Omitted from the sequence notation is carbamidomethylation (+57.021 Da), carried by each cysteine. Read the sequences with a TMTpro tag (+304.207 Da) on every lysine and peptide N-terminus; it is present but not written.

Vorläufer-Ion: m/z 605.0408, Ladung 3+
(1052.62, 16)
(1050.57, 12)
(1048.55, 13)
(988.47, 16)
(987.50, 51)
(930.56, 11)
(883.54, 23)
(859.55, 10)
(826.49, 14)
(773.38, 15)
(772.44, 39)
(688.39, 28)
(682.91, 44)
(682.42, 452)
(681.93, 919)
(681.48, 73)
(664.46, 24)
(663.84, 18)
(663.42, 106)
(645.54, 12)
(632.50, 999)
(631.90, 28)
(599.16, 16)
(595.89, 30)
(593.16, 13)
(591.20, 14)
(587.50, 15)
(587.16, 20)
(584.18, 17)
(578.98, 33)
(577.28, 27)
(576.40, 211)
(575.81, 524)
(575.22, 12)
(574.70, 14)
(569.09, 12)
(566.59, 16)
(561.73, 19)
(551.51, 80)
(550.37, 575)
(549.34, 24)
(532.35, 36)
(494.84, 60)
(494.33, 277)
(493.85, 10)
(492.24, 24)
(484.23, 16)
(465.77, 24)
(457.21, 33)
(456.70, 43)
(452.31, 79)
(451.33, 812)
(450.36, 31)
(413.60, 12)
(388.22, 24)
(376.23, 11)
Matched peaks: 451.33 y1 | 550.37 y2 | 663.42 y3 | 883.54 y5 | 576.40 b3 | 772.44 b5 | 930.56 b7 | 465.77 b7++ | 987.50 b8 | 494.33 b8++ | 575.81 b9++ | 632.50 b10++ | 681.93 b11++ | 532.35 y2-H2O | 456.70 b7-H2O++ | 452.31 y1 isotope | 551.51 y2 isotope | 577.28 b3 isotope | 773.38 b5 isotope | 988.47 b8 isotope
Potential peptides:
1. ASLPVSAGYLVK (99%)
PTMs: only the fixed ones; Formula: C72[13C]14H143N15[15N]4O22; Share of listed intensity explained: 80%; Organism: Streptomyces formicae

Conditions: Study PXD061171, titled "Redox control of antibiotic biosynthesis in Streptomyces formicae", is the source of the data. The biological material was derived from Streptomyces formicae. Recorded for this sample: material: whole-cell biomass; medium: SFM agar; time: 5 days growth. Proteins were digested with trypsin. The instrument in this experiment was Orbitrap Eclipse; ions were fragmented by CID. Fragment masses are of low resolution, good to about 0.5 m/z.